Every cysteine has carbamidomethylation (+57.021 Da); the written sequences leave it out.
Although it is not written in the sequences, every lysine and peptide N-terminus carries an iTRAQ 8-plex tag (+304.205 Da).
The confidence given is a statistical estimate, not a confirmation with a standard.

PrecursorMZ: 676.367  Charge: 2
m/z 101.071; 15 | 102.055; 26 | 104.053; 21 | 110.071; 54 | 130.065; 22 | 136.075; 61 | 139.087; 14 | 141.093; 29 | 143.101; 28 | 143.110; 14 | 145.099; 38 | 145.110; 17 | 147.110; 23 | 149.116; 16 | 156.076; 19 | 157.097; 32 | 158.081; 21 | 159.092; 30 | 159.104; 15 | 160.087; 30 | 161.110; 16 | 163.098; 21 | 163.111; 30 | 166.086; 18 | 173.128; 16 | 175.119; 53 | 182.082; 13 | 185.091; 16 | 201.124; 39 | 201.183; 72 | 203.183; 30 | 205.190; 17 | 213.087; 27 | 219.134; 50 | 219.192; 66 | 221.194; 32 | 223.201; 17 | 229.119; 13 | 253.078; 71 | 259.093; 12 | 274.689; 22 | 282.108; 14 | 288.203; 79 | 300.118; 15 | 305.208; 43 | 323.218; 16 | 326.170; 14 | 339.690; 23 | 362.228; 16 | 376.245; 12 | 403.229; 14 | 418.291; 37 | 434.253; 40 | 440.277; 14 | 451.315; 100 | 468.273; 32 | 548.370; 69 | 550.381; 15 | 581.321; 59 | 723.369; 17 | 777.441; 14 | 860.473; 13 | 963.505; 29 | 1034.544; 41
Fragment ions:
mz,ion
102.055,E immonium
201.124,y2-H2O
219.134,y2
434.253,b1
581.321,b2
777.441,b4
963.505,b6
1034.544,b7
Call: EFPVEGAVTV
Assignment confidence: 80%
Alternative assignments: anything else (20%)

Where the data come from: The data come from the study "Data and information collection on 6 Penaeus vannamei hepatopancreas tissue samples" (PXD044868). Source organism: Penaeus vannamei. Recorded for this sample: material: hepatopancreas; treatment: white spot syndrome virus infection; time: 12 h post infection. The proteins had been digested by trypsin. MS/MS acquired on Q Exactive HF.